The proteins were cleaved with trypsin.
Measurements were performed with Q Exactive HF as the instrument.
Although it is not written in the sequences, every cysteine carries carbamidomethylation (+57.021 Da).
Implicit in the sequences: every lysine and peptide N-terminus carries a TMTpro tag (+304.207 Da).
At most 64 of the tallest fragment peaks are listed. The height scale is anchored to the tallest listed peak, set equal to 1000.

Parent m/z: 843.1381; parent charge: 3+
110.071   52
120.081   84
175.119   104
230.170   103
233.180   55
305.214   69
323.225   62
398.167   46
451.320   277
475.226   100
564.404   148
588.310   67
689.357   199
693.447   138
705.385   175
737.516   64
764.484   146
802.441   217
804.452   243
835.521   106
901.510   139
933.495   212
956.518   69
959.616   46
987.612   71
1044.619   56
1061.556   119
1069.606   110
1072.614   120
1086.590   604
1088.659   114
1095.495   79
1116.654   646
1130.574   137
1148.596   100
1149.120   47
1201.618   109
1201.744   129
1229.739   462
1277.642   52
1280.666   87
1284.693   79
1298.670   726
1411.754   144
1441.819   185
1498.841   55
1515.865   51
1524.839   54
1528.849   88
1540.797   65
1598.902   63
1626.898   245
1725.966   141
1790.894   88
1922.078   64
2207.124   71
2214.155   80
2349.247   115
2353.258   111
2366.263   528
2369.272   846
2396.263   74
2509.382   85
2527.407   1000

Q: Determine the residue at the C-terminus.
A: R = arginine.

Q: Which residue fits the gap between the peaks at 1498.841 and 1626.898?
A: The match is glutamine (Q): gap 128.057, residue mass 128.059.

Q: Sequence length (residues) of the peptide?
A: 17 residues in total.

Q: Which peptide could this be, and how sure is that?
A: KSYELPDGQVITIGNER
Estimated probability: 99%

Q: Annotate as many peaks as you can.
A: 175.119 (y1+ +R) | 475.226 (y4+ +GNE) | 588.310 (y5+ +I) | 689.357 (y6+ +T) | 802.441 (y7+ +I) | 901.510 (y8+ +V) | 1086.590 (y10+ +GQ) | 1201.618 (y11+ +D) | 1298.670 (y12+ +P) | 1411.754 (y13+ +L) | 1540.797 (y14+ +E) | 1790.894 (y16+ +SY) | 737.516 (b1+ +K) | 987.612 (b3+ +SY) | 1116.654 (b4+ +E) | 1229.739 (b5+ +L) | 1441.819 (b7+ +PD) | 1498.841 (b8+ +G) | 1626.898 (b9+ +Q) | 1725.966 (b10+ +V) | 1280.666 (y12-H2O+) | 1922.078 (b12-H2O+) | 959.616 (a3+) | 1088.659 (a4+) | 1201.744 (a5+) | 1598.902 (a9+) | 2527.407 (prec+) | 398.167 (internal PDGQ) | 305.214 (whole tag)

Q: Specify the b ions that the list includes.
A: b1, b3, b4, b5, b7, b8, b9 and b10.